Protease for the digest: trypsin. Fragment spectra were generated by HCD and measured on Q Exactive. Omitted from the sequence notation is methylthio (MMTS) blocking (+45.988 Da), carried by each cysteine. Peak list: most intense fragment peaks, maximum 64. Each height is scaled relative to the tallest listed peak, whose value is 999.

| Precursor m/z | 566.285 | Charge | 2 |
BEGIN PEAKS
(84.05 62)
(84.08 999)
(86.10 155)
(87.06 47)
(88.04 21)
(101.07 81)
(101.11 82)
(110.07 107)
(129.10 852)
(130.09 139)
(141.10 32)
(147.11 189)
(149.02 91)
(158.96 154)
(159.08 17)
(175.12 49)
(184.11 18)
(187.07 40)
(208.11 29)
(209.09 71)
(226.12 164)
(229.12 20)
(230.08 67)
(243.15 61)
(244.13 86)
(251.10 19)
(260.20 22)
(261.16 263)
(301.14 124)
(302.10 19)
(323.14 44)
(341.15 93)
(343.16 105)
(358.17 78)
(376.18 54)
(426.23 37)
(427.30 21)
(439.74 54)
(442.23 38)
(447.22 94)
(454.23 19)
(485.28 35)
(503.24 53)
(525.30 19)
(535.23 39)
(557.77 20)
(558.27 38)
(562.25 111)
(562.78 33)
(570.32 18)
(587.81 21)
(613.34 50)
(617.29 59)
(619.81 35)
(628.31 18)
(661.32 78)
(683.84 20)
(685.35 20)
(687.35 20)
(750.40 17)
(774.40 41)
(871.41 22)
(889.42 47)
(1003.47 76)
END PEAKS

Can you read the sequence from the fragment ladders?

Precursor: m/z 566.285; charge: 2+; neutral mass: 1130.555 Da.

y ladder, starting at 19.018 for water plus a proton, read from the C-terminus:
y1 147.11: +128.09 = K
y2 261.16: +114.05 = N
y3 376.18: +115.02 = D
y4 447.22: +71.04 = A
y5 562.25: +115.03 = D
y6 661.32: +99.07 = V
y7 774.40: +113.08 = L/I
y8 889.42: +115.02 = D
y9 1003.47: +114.05 = N
How far from the last y ion to MH+? 128.09 = K

b ions read from the N-terminal end; the starting point is a proton (1.007):
b2 243.15: +242.14 = a gap, perhaps E + L/I, or K + N
b3 358.17: +115.02 = D
b5 570.32: +212.15 = a gap, perhaps L/I + V
b6 685.35: +115.03 = D
b(n) 871.41: +186.06 = a gap, perhaps W, or A + D, or E + G
How far from the last b ion to MH+ minus water? 242.14 = a gap, perhaps E + L/I, or K + N

KNDLVDADNK is the matched peptide, and its calculated mass is 1130.557 Da. These steps cannot tell L from I.

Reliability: confident, 99%
Peak assignments: 147.11 = y1+ | 261.16 = y2+ | 376.18 = y3+ | 447.22 = y4+ | 562.25 = y5+ | 661.32 = y6+ | 774.40 = y7+ | 889.42 = y8+ | 1003.47 = y9+ | 243.15 = b2+ | 358.17 = b3+ | 570.32 = b5+ | 685.35 = b6+ | 871.41 = b8+ | 129.10 = y1-H2O+ | 130.09 = y1-NH3+ | 244.13 = y2-NH3+ | 226.12 = b2-NH3+ | 341.15 = b3-NH3+ | 454.23 = b4-NH3+ | 101.11 = a1+ | 557.77 = precursor-NH3++ | 302.10 = int(DAD) | 343.16 = int(NDL) | 442.23 = int(NDLV) | 84.08 = K-NH3 immonium | 86.10 = L/I immonium | 87.06 = N immonium | 88.04 = D immonium